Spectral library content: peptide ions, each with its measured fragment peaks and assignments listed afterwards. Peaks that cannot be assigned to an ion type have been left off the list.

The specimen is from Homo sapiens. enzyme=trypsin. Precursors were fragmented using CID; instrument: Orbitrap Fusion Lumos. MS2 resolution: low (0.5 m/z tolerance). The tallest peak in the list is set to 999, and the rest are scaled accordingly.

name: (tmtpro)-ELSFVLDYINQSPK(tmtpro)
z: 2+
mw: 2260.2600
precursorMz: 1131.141
|m/z|Abundance|Ion|
|---|---|---|
|451.3|481|y1|
|548.4|631|y2|
|877.6|387|y5|
|880.6|337|b5|
|993.7|484|b6|
|994.6|306|b6 M+1|
|1108.8|999|b7|
|1109.7|366|b7 M+1|
|1153.6|422|y7|
|1268.7|584|y8|
|1269.6|323|y8 M+1|
|1271.7|356|b8|
|1381.8|366|y9|
|1384.8|415|b9|
|1498.8|367|b10|
|1626.8|322|b11|
|1713.8|320|b12|
$$$$
Est. probability: 90%